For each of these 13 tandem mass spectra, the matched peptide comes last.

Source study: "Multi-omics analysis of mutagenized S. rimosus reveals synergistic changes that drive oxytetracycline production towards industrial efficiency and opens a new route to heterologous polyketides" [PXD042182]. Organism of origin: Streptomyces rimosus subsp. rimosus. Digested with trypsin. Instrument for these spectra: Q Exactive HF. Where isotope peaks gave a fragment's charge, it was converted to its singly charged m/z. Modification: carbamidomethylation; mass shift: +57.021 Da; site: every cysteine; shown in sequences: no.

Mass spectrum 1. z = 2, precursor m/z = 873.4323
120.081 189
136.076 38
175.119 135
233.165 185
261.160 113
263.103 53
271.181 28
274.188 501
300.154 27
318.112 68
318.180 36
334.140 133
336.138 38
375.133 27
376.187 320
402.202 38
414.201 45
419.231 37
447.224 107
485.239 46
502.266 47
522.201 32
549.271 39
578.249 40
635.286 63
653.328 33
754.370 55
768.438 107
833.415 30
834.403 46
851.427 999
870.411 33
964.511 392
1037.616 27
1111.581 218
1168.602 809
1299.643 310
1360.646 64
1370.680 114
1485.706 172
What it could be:
1) LFDAMGFLPTYTDVR: 99%
Mods: none | Precursor error: +0.3 ppm | Cleavages seen: 11 of 14 | Measured neutral mass: 1744.850 Da
Ion assignments:
- 175.119: y1
- 274.188: y2
- 653.328: y5
- 754.370: y6
- 851.427: y7
- 964.511: y8
- 1111.581: y9
- 1168.602: y10
- 1299.643: y11
- 1370.680: y12
- 1485.706: y13
- 261.160: b2
- 376.187: b3
- 447.224: b4
- 635.286: b6
- 833.415: y7-H2O
- 834.403: y7-NH3
- 233.165: a2
- 419.231: a4
- 263.103: internal FD
- 318.112: internal DAM
- 318.180: internal GFL
- 334.140: internal FDA
- 336.138: internal MGF
- 375.133: internal DAMG
- 578.249: internal PTYTD
- 120.081: imm. F
- 136.076: imm. Y

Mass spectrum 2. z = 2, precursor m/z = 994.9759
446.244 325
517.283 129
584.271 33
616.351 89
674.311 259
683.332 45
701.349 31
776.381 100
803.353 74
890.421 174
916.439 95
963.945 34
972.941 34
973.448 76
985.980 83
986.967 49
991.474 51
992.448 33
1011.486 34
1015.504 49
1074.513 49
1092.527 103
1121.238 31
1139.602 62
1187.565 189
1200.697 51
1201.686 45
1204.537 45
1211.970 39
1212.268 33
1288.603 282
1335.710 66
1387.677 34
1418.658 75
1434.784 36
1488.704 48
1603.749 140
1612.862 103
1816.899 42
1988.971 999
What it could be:
1) SAGAVDTVTGDVLEPSDAER: 90%
Mods: none | Precursor error: +1.9 ppm | Cleavages seen: 9 of 19 | Measured neutral mass: 1987.937 Da
Ion assignments:
- 674.311: y6
- 803.353: y7
- 916.439: y8
- 1015.504: y9
- 1187.565: y11
- 1288.603: y12
- 1387.677: y13
- 1488.704: y14
- 1603.749: y15
- 701.349: b8
- 584.271: b7-H2O
- 683.332: b8-H2O
- 985.980: parent-H2O++

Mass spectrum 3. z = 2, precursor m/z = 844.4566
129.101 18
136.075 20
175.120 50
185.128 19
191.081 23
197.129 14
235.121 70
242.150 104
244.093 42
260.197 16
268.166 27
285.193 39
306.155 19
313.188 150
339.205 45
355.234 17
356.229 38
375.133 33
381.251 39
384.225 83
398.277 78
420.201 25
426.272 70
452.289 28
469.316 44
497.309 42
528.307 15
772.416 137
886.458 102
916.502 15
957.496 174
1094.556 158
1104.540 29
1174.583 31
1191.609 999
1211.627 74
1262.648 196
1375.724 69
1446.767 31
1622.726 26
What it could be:
1) AGLALAPHANPCAVVAR: 99%
Mods: only the fixed ones | Precursor error: -0.1 ppm | Cleavages seen: 9 of 16 | Measured neutral mass: 1686.899 Da
Ion assignments:
- 175.120: y1
- 772.416: y7
- 886.458: y8
- 957.496: y9
- 1094.556: y10
- 1191.609: y11
- 1262.648: y12
- 1375.724: y13
- 1446.767: y14
- 242.150: b3
- 313.188: b4
- 426.272: b5
- 497.309: b6
- 916.502: b10
- 1174.583: y11-NH3
- 285.193: a4
- 398.277: a5
- 469.316: a6
- 185.128: internal LA
- 235.121: internal PH
- 306.155: internal APH
- 355.234: internal GLAL
- 420.201: internal PHAN

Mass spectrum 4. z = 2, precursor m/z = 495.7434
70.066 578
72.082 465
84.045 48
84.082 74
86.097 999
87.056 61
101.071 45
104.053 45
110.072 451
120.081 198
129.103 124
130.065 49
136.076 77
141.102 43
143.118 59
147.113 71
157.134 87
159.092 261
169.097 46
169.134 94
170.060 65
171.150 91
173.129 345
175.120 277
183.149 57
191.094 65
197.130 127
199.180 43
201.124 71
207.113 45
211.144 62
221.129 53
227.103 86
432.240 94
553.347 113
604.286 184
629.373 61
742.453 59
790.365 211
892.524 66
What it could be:
1) SLWGDAWR: 95%
Mods: none | Precursor error: +0.3 ppm | Cleavages seen: 4 of 7 | Measured neutral mass: 989.472 Da
Ion assignments:
- 175.120: y1
- 432.240: y3
- 604.286: y5
- 790.365: y6
- 201.124: b2
- 173.129: a2
- 86.097: imm. L/I
- 159.092: imm. W

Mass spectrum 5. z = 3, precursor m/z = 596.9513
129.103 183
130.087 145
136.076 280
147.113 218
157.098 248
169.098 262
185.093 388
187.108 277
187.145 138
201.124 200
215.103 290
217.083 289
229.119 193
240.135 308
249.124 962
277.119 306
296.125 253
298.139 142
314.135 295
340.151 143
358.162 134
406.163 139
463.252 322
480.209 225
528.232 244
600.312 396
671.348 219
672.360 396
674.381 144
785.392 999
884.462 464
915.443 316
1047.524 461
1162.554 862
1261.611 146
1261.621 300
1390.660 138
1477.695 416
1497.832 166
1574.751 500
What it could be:
1) VDPSEVDYVNAHGSATK: 99%
Mods: none | Precursor error: -0.3 ppm | Cleavages seen: 12 of 16 | Measured neutral mass: 1787.832 Da
Ion assignments:
- 147.113: y1
- 463.252: y5
- 600.312: y6
- 671.348: y7
- 785.392: y8
- 884.462: y9
- 1047.524: y10
- 1162.554: y11
- 1261.621: y12
- 1390.660: y13
- 1477.695: y14
- 1574.751: y15
- 215.103: b2
- 528.232: b5
- 129.103: y1-H2O
- 130.087: y1-NH3
- 187.108: a2
- 157.098: internal PS-CO
- 185.093: internal PS
- 201.124: internal EV-CO
- 217.083: internal SE
- 229.119: internal EV
- 296.125: internal PSE-H2O
- 314.135: internal PSE
- 136.076: imm. Y

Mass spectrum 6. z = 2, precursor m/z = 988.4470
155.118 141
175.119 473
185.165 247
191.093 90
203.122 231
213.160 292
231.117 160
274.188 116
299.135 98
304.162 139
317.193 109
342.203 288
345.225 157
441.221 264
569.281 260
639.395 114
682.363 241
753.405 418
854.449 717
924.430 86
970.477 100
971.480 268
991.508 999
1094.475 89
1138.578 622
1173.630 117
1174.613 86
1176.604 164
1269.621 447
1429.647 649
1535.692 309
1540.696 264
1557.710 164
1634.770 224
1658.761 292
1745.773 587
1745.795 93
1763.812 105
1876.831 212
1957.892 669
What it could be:
1) VMSTQCMFHTALQHER: 99%
Mods: only the fixed ones | Precursor error: -3.4 ppm | Cleavages seen: 15 of 15 | Measured neutral mass: 1974.879 Da
Ion assignments:
- 175.119: y1
- 304.162: y2
- 441.221: y3
- 569.281: y4
- 682.363: y5
- 753.405: y6
- 854.449: y7
- 991.508: y8
- 1138.578: y9
- 1269.621: y10
- 1429.647: y11
- 1557.710: y12
- 1658.761: y13
- 1745.795: y14
- 1876.831: y15
- 231.117: b2
- 1535.692: b13
- 1540.696: y12-NH3
- 203.122: a2

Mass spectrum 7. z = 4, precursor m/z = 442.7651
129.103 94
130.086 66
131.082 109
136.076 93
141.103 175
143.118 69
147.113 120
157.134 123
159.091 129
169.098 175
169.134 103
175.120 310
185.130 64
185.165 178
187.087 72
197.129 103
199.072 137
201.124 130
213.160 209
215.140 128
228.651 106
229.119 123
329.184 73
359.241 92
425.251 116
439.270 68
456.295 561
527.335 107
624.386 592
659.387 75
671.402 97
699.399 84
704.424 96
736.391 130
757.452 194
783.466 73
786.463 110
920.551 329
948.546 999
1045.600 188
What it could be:
1) VLHRPTPFPVPAPALR: 99%
Mods: none | Precursor error: +0.3 ppm | Cleavages seen: 9 of 15 | Measured neutral mass: 1767.031 Da
Ion assignments:
- 175.120: y1
- 359.241: y3
- 456.295: y4
- 228.651: y4++
- 527.335: y5
- 624.386: y6
- 213.160: b2
- 704.424: b6
- 948.546: b8
- 1045.600: b9
- 439.270: y4-NH3
- 783.466: b7-H2O
- 185.165: a2
- 920.551: a8
- 141.103: internal PA-CO
- 157.134: internal AL-CO
- 169.098: internal PA
- 169.134: internal PV-CO
- 185.130: internal AL
- 197.129: internal PV

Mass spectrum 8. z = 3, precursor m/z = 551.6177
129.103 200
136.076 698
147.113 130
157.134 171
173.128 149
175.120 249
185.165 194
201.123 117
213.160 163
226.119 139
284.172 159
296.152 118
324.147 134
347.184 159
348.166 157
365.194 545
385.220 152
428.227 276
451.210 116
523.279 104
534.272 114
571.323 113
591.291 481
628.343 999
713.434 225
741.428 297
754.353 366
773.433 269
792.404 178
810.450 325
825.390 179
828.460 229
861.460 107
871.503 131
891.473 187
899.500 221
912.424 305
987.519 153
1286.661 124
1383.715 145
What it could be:
1) RIDVSGLSAYYGSHK: 99%
Mods: none | Precursor error: -0.3 ppm | Cleavages seen: 10 of 14 | Measured neutral mass: 1651.831 Da
Ion assignments:
- 147.113: y1
- 284.172: y2
- 428.227: y4
- 591.291: y5
- 296.152: y5++
- 754.353: y6
- 825.390: y7
- 912.424: y8
- 385.220: b3
- 571.323: b5
- 628.343: b6
- 741.428: b7
- 828.460: b8
- 899.500: b9
- 129.103: y1-H2O
- 810.450: b8-H2O
- 713.434: a7
- 871.503: a9
- 173.128: internal LS-CO
- 201.123: internal LS
- 136.076: imm. Y

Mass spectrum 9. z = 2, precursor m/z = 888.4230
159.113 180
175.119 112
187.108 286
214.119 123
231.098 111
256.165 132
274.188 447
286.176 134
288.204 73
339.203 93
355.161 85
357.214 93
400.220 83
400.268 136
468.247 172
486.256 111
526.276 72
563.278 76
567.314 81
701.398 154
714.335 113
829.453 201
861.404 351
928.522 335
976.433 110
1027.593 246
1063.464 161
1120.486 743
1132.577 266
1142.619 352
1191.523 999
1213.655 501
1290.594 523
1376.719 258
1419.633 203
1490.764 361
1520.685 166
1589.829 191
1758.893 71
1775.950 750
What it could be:
1) AALTEVAGSDFGMHDVR: 99%
Mods: none | Precursor error: +0.3 ppm | Cleavages seen: 12 of 16 | Measured neutral mass: 1774.831 Da
Ion assignments:
- 175.119: y1
- 274.188: y2
- 526.276: y4
- 714.335: y6
- 861.404: y7
- 976.433: y8
- 1063.464: y9
- 1120.486: y10
- 1191.523: y11
- 1290.594: y12
- 1419.633: y13
- 1520.685: y14
- 256.165: b3
- 357.214: b4
- 486.256: b5
- 339.203: b4-H2O
- 468.247: b5-H2O
- 567.314: b6-H2O
- 231.098: internal TE
- 286.176: internal ALT

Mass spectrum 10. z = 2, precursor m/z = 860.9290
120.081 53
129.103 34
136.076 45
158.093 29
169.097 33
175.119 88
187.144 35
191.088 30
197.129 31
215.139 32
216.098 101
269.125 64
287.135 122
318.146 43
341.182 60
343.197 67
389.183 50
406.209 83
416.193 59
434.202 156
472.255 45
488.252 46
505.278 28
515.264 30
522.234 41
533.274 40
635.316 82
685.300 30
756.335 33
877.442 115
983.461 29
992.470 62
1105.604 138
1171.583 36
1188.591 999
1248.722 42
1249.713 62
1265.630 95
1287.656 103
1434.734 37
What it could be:
1) SGAAFVPVDIEYPAER: 99%
Mods: none | Precursor error: -1.9 ppm | Cleavages seen: 9 of 15 | Measured neutral mass: 1719.843 Da
Ion assignments:
- 175.119: y1
- 472.255: y4
- 635.316: y5
- 877.442: y7
- 992.470: y8
- 1188.591: y10
- 1287.656: y11
- 1434.734: y12
- 216.098: b3
- 287.135: b4
- 434.202: b5
- 533.274: b6
- 158.093: y1-NH3
- 269.125: b4-H2O
- 416.193: b5-H2O
- 515.264: b6-H2O
- 406.209: a5
- 505.278: a6
- 169.097: internal PA
- 197.129: internal VP
- 120.081: imm. F
- 136.076: imm. Y

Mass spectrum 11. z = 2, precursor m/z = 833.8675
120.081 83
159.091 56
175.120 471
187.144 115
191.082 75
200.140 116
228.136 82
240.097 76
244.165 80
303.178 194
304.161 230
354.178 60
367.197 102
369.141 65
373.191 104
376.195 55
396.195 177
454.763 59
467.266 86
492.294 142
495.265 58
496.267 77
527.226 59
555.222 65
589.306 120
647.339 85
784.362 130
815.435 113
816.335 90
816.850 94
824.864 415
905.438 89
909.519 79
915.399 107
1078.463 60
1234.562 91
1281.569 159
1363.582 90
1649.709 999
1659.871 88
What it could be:
1) QQEWYMPDREER: 90%
Mods: none | Precursor error: -0.1 ppm | Cleavages seen: 4 of 11 | Measured neutral mass: 1665.720 Da
Ion assignments:
- 175.120: y1
- 304.161: y2
- 589.306: y4
- 1281.569: y9
- 1363.582: b10
- 784.362: y6-NH3
- 915.399: y7-NH3
- 1078.463: y8-NH3
- 240.097: b2-NH3
- 369.141: b3-NH3
- 555.222: b4-NH3
- 824.864: parent-H2O++
- 159.091: imm. W

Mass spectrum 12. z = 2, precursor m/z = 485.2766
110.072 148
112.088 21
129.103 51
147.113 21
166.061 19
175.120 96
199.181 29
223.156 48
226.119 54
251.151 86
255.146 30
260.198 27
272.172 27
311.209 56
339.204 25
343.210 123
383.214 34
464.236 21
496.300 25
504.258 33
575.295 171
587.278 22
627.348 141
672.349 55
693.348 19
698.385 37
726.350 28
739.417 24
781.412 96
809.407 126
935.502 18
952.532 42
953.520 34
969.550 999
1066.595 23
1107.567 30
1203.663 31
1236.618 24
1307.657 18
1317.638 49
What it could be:
1) LLREDAPR: 99%
Mods: none | Precursor error: -1.7 ppm | Cleavages seen: 4 of 7 | Measured neutral mass: 968.539 Da
Ion assignments:
- 175.120: y1
- 272.172: y2
- 343.210: y3
- 587.278: y5
- 627.348: b5
- 698.385: b6
- 255.146: y2-NH3
- 726.350: y6-NH3
- 199.181: a2
- 969.550: parent
- 112.088: imm. R-NH3

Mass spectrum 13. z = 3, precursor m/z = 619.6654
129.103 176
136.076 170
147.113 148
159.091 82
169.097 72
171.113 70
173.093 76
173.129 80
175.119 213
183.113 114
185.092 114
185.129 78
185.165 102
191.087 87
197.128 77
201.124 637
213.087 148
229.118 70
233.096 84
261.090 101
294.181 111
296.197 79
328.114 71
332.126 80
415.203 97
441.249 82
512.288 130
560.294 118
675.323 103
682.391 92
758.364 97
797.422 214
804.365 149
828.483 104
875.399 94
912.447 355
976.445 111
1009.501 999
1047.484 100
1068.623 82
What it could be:
1) VTLIGVGGIATAEDAWQR: 90%
Mods: none | Precursor error: -2.6 ppm | Cleavages seen: 8 of 17 | Measured neutral mass: 1855.974 Da
Ion assignments:
- 175.119: y1
- 560.294: y4
- 675.323: y5
- 804.365: y6
- 875.399: y7
- 976.445: y8
- 1047.484: y9
- 201.124: b2
- 183.113: b2-H2O
- 296.197: b3-H2O
- 173.129: a2
- 159.091: imm. W